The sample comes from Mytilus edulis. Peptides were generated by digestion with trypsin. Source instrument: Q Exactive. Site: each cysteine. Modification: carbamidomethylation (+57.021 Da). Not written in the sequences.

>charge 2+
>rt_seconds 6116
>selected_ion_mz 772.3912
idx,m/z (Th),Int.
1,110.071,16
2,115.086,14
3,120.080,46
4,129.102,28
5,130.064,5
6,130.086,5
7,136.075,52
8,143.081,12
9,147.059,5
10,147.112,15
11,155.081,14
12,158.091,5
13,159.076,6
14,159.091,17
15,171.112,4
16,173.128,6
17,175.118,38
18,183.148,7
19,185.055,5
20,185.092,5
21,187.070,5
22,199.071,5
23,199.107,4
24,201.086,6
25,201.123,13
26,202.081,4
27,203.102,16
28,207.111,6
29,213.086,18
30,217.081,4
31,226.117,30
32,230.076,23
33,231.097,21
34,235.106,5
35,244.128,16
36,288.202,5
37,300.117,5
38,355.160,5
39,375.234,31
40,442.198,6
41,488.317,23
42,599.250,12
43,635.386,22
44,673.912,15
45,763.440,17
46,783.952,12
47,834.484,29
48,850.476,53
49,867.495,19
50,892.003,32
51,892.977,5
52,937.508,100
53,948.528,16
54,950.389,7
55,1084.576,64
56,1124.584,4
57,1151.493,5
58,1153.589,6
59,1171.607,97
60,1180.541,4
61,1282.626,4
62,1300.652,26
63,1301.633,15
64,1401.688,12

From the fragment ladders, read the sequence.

The precursor's neutral mass is 1542.768 Da, given m/z 772.3912 and charge 2+.

y series read C-terminus first; origin at water plus a proton (19.018):
y1 175.118: +156.100 = R
y2 288.202: +113.084 = L/I
y3 375.234: +87.032 = S
y4 488.317: +113.083 = L/I
y5 635.386: +147.069 = F
y6 763.440: +128.054 = Q
y7 850.476: +87.036 = S
y8 937.508: +87.032 = S
y9 1084.576: +147.068 = F
y10 1171.607: +87.031 = S
y11 1300.652: +129.045 = E
y12 1401.688: +101.036 = T
From the last y ion up to MH+: 142.09 = possibly A + A

Take a proton (1.007) as the start and read the b series from the N-terminus:
b2 143.081: +142.074 = possibly A + A
b3 244.128: +101.047 = T

These singly charged ions give only part of the sequence: {142.074}TESFSSQFLSLR. Read L as L or I.

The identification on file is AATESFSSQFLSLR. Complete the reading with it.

AA weighs 142.074, for the gap of 142.074.
Total: 1542.768 Da calculated, 1542.768 Da from the precursor.

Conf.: 0.99
Peak annotations: y8 (937.51), y10 (1171.61), y9 (1084.58), y7 (850.48), imm. F (120.08), y1 (175.12), y3 (375.23), b3-H2O (226.12), y11 (1300.65), y4 (488.32), y5 (635.39), int. TE (231.10), int. TE-H2O (213.09), y6 (763.44), int. TE-CO (203.10), b3 (244.13), a2 (115.09), int. LS (201.12), y12 (1401.69), b2 (143.08), int. LS-CO (173.13), y10-H2O (1153.59), int. SF-CO (207.11), int. ES-H2O (199.07), y1-NH3 (158.09), b4-H2O (355.16), int. SF (235.11), y2 (288.20), int. ES (217.08)